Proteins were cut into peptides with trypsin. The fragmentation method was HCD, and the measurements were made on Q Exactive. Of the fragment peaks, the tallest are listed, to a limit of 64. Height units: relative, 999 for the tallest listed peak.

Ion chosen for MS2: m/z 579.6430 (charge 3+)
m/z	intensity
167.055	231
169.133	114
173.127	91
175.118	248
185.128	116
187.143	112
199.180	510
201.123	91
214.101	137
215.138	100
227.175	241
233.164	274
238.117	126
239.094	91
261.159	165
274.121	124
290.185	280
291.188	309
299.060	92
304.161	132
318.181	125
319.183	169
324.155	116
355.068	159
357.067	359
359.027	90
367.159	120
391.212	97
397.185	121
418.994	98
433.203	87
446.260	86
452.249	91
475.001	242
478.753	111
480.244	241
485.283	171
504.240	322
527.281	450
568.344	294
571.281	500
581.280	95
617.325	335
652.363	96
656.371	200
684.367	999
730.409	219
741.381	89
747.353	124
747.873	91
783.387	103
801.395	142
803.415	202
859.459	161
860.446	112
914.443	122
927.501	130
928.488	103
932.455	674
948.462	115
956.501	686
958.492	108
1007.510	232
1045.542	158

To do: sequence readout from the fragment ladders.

The neutral mass of the precursor (m/z 579.6430, 3+) is 1735.907 Da.

Beginning at water plus a proton (19.018), read the y ions from the C-terminus:
y1 175.118: +156.100 = R
y2 304.161: +129.043 = E
y3 433.203: +129.042 = E
y4 504.240: +71.037 = A
y5 617.325: +113.085 = L/I
y6 730.409: +113.084 = L/I
y7 859.459: +129.050 = E
y8 956.501: +97.042 = P
What remains between the final y ion and the whole peptide (MH+)? 780.41 = an unread stretch

Reading the b ions from the N-terminus, with a proton (1.007) as the start:
b ion 571.281: +570.274 = an unread stretch
b ion 684.367: +113.086 = L/I
b ion 1007.510: +323.143 = perhaps H + W (order unknown)

Joining the ladders at b 684.367 and y 956.501: 97.05 = P

That gives <570.274>LPPELLAEER; these steps do not settle the rest. Read L as L or I.

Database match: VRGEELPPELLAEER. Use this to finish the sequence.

570.274 = VRGEE (calculated 570.276)
Peptide mass: 1735.910 Da (calculated).

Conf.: 0.99
Peak identities:
| m/z | ion |
|---|---|
| 175.12 | y1 |
| 304.16 | y2 |
| 324.16 | internal PPE |
| 391.21 | b7 2+ |
| 433.20 | y3 |
| 478.75 | y8 2+ |
| 504.24 | y4 |
| 527.28 | y9 2+ |
| 571.28 | b5 |
| 617.33 | y5 |
| 656.37 | a6 |
| 684.37 | b6 |
| 730.41 | y6 |
| 741.38 | y13 2+ |
| 859.46 | y7 |
| 956.50 | y8 |
| 1007.51 | b9 |